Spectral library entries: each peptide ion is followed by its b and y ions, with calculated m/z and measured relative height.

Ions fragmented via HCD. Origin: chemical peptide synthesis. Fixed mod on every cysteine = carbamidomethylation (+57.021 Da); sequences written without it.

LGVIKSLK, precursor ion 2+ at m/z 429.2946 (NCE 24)
147.113 -> 21 "y1"
171.113 -> 26 "b2"
260.197 -> 3 "y2"
270.181 -> 28 "b3"
294.708 -> 3 "y5++"
344.242 -> 48 "y6++"
347.229 -> 15 "y3"
372.753 -> 97 "y7++"
383.265 -> 5 "b4"
475.324 -> 32 "y4"
511.360 -> 2 "b5"
588.408 -> 75 "y5"
598.392 -> 9 "b6"
687.476 -> 36 "y6"
711.476 -> 11 "b7"
744.498 -> 100 "y7"

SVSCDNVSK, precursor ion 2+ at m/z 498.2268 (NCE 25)
147.113 -> 3 "y1"
187.108 -> 29 "b2"
234.145 -> 5 "y2"
274.140 -> 2 "b3"
361.661 -> 2 "y6++"
405.177 -> 17 "y7++"
447.256 -> 3 "y4"
454.711 -> 2 "y8++"
562.283 -> 7 "y5"
722.314 -> 9 "y6"
809.346 -> 100 "y7"

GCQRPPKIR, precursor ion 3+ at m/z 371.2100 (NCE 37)
175.119 -> 100 "y1"
218.059 -> 9 "b2"
257.179 -> 7 "y4++"
288.203 -> 40 "y2"
305.705 -> 29 "y5++"
383.756 -> 26 "y6++"
416.298 -> 19 "y3"
447.785 -> 41 "y7++"
502.219 -> 10 "b4"
513.351 -> 64 "y4"
527.801 -> 7 "y8++"
610.404 -> 99 "y5"

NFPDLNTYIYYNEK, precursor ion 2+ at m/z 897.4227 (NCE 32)
147.113 -> 8 "y1"
262.119 -> 19 "b2"
276.155 -> 10 "y2"
359.171 -> 4 "b3"
390.198 -> 36 "y3"
553.262 -> 40 "y4"
716.325 -> 100 "y5"
766.867 -> 29 "y12++"
829.409 -> 53 "y6"
992.472 -> 39 "y7"
1093.520 -> 39 "y8"
1207.563 -> 39 "y9"
1320.647 -> 27 "y10"
1435.674 -> 21 "y11"
1532.727 -> 55 "y12"

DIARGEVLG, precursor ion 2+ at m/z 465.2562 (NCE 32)
189.123 -> 18 "y2"
229.118 -> 3 "b2"
321.664 -> 2 "b6++"
456.257 -> 2 "b4"
513.278 -> 4 "b5"
630.357 -> 1 "y6"
642.321 -> 84 "b6"
701.394 -> 16 "y7"
741.389 -> 100 "b7"
854.473 -> 2 "b8"

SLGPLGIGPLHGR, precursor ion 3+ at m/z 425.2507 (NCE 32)
175.119 -> 9 "y1"
185.103 -> 5 "y3++"
201.123 -> 22 "b2"
232.140 -> 15 "y2"
241.645 -> 2 "y4++"
258.145 -> 6 "b3"
290.172 -> 12 "y5++"
318.682 -> 38 "y6++"
369.199 -> 23 "y3"
375.224 -> 5 "y7++"
403.735 -> 24 "y8++"
460.277 -> 9 "y9++"
482.283 -> 7 "y4"
508.804 -> 6 "y10++"
537.314 -> 4 "y11++"
579.336 -> 32 "y5"
636.358 -> 100 "y6"
749.442 -> 16 "y7"
806.463 -> 64 "y8"
919.547 -> 26 "y9"

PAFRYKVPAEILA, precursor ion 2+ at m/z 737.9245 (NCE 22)
169.097 -> 3 "b2"
203.139 -> 3 "y2"
316.223 -> 1 "y3"
515.795 -> 1 "b9++"
580.317 -> 17 "b10++"
613.356 -> 21 "y6"
635.330 -> 1 "b5"
636.859 -> 83 "b11++"
693.401 -> 100 "b12++"
712.424 -> 4 "y7"
763.425 -> 4 "b6"
862.493 -> 27 "b7"
1030.583 -> 1 "b9"
1159.626 -> 3 "b10"

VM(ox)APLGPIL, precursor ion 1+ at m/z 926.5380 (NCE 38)
245.186 -> 14 "y2"
247.111 -> 100 "b2"
318.148 -> 69 "b3"
342.239 -> 48 "y3"
399.260 -> 35 "y4"
415.201 -> 8 "b4"
512.344 -> 5 "y5"
528.285 -> 3 "b5"
585.307 -> 5 "b6"
609.397 -> 38 "y6"
680.434 -> 10 "y7"
682.359 -> 1 "b7"

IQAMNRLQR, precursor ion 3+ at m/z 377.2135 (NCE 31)
175.119 -> 45 "y1"
242.150 -> 6 "b2"
286.685 -> 2 "y4++"
303.178 -> 7 "y2"
343.706 -> 5 "y5++"
357.689 -> 1 "b6++"
409.227 -> 13 "y6++"
416.262 -> 11 "y3"
444.745 -> 100 "y7++"
508.775 -> 92 "y8++"
714.372 -> 8 "b6"

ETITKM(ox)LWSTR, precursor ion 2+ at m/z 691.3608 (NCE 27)
175.119 -> 20 "y1"
231.098 -> 38 "b2"
276.167 -> 10 "y2"
344.182 -> 15 "b3"
363.199 -> 51 "y3"
445.229 -> 23 "b4"
469.250 -> 28 "y7++"
519.774 -> 66 "y8++"
549.278 -> 44 "y4"
573.324 -> 8 "b5"
576.316 -> 83 "y9++"
626.840 -> 60 "y10++"
662.362 -> 57 "y5"
720.360 -> 7 "b6"
809.397 -> 100 "y6"
833.444 -> 12 "b7"
937.492 -> 58 "y7"
1019.523 -> 6 "b8"
1038.540 -> 94 "y8"
1151.624 -> 15 "y9"